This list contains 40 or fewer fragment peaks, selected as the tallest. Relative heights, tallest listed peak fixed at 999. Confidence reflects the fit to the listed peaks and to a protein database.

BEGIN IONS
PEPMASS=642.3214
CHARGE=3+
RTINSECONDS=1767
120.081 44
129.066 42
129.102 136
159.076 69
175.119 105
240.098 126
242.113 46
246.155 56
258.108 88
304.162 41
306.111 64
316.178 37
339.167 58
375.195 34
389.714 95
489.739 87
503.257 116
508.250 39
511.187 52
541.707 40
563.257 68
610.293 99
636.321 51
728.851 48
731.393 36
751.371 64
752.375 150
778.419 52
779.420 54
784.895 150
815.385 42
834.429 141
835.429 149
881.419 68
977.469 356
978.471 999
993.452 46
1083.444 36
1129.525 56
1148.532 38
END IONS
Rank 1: EQVLNRYEDFKQEAR 0.99
Mods: none
Calculated monoisotopic mass: 1923.9439 Da
Measured neutral mass: 1923.942 Da
Residues the ladder does not order: E1-Q2, L4-D9
Fragment annotation:
120.081 imm. F
175.119 y1
240.098 b2-18
246.155 y2
258.108 b2
316.178 y5^2
339.167 b3-18
375.195 y3
389.714 y6^2
503.257 y4
508.250 b8-17^2
563.257 int(NRYE)
636.321 parent-18^3
778.419 y6
784.895 y12^2
834.429 y13^2
1129.525 b9-18

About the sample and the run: Protease for the digest: trypsin. The data come from Orbitrap Fusion.